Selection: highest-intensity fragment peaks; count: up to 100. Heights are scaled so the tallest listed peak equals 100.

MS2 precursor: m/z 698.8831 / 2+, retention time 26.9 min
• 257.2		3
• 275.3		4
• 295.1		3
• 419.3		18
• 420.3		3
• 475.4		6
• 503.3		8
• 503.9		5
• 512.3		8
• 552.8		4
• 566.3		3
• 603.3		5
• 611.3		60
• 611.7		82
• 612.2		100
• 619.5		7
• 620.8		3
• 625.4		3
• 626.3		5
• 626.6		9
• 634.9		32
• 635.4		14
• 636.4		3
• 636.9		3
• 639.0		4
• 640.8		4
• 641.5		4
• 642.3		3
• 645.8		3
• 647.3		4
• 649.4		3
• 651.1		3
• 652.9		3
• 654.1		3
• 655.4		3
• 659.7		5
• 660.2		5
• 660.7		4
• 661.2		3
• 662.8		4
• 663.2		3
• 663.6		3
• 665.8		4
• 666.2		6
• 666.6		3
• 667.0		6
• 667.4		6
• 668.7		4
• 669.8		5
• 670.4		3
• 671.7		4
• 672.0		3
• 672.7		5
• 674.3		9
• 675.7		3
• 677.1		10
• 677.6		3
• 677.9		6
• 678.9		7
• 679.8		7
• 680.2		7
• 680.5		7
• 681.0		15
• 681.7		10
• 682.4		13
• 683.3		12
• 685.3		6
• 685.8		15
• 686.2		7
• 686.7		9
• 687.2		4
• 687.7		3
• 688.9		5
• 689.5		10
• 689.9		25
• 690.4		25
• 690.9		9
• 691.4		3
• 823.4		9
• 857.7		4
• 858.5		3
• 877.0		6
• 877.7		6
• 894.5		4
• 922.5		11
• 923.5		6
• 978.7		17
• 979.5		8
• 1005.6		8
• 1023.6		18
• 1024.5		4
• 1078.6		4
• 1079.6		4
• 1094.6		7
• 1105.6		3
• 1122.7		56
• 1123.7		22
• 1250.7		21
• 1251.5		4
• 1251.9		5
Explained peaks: [(275.3, "y2 +KK"), (475.4, "y4 +TV"), (978.7, "y8"), (419.3, "b3 +RFD"), (566.3, "b4 +F"), (823.4, "b6 +EQ"), (922.5, "b7 +V"), (1023.6, "b8 +T"), (1122.7, "b9 +V"), (1250.7, "b10 +K"), (1005.6, "b8-H2O"), (1105.6, "b9-NH3"), (1094.6, "a9"), (689.9, "parent-H2O++"), (420.3, "b3 13C"), (923.5, "b7 13C"), (979.5, "y8 13C"), (1024.5, "b8 13C"), (1123.7, "b9 13C")]
Match: RFDFEQVTVKK (0.99)
Modifications: none | Theoretical neutral mass: 1395.7510 Da | Intensity explained: 26% | Bond coverage: 7 of 10 | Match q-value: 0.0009 | From protein: Microprocessor complex subunit DGCR8 (DGCR8, Q8WYQ5) | Position in protein: 447-457 | Protein's organism: Homo sapiens | Observed mass: 1395.752 Da

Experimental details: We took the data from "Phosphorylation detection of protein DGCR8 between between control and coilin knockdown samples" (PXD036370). organism=Homo sapiens. The sample: material: DGCR8 protein gel band; genotype: coilin knockdown; extract: in-gel tryptic digest. Enzymatic digestion was performed using trypsin. Instrument = Orbitrap Fusion; fragmentation = CID. The fragment scans are low resolution (about ±0.5 m/z).